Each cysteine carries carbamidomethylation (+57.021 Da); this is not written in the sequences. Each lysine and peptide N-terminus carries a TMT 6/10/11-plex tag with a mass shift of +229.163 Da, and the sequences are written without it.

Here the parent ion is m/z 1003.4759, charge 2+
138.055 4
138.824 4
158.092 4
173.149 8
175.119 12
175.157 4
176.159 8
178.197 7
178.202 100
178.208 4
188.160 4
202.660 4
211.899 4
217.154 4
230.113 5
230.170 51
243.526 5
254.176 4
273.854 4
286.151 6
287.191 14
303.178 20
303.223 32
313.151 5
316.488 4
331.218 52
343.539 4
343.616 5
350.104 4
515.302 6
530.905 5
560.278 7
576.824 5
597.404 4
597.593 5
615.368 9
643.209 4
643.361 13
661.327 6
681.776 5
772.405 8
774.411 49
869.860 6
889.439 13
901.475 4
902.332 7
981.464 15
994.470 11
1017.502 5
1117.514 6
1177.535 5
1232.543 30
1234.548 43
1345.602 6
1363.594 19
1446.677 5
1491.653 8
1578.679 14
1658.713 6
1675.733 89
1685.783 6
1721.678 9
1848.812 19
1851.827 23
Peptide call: TPSQEGCQDLTQEQR
Chance of being right: 99%
Modifications: only the fixed ones
Theoretical neutral mass: 2004.9374 Da
Matched intensity: 63%
Cleavages seen: 13 of 14
From protein: Peroxisomal ATPase PEX1 (Pex1, Q5BL07)
Measured neutral mass: 2004.937 Da
Order not fixed by the main ion series: Q12-E13
Assignments:
138.055 4 none
138.824 4 none
158.092 4 y1-NH3
173.149 8 none
175.119 12 y1
175.157 4 none
176.159 8 none
178.197 7 none
178.202 100 none
178.208 4 none
188.160 4 none
202.660 4 none
211.899 4 none
217.154 4 none
230.113 5 internal TQ
230.170 51 whole tag
243.526 5 none
254.176 4 none
273.854 4 none
286.151 6 y2-NH3
287.191 14 none
303.178 20 y2
303.223 32 a1
313.151 5 internal PSQ
316.488 4 none
331.218 52 b1
343.539 4 none
343.616 5 none
350.104 4 none
515.302 6 b3
530.905 5 none
560.278 7 y4
576.824 5 none
597.404 4 none
597.593 5 none
615.368 9 a4
643.209 4 none
643.361 13 b4
661.327 6 y5
681.776 5 none
772.405 8 b5
774.411 49 y6
869.860 6 none
889.439 13 y7
901.475 4 none
902.332 7 none
981.464 15 none
994.470 11 precursor-H2O++
1017.502 5 y8
1117.514 6 b8
1177.535 5 y9
1232.543 30 b9
1234.548 43 y10
1345.602 6 none
1363.594 19 y11
1446.677 5 b11
1491.653 8 y12
1578.679 14 y13
1658.713 6 y14-NH3
1675.733 89 y14
1685.783 6 none
1721.678 9 none
1848.812 19 none
1851.827 23 none

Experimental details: Organism: Mus musculus. Recorded for this sample: run type: fraction series; material: liver; genotype: Hlcs floxed; time: 24 h fasted; tmt mix: eGFP-injected control and iCre-injected Hlcs liver knockout; fraction: 13. Peptides were produced with trypsin as the protease. Spectra from Orbitrap Fusion Lumos, fragmentation method HCD.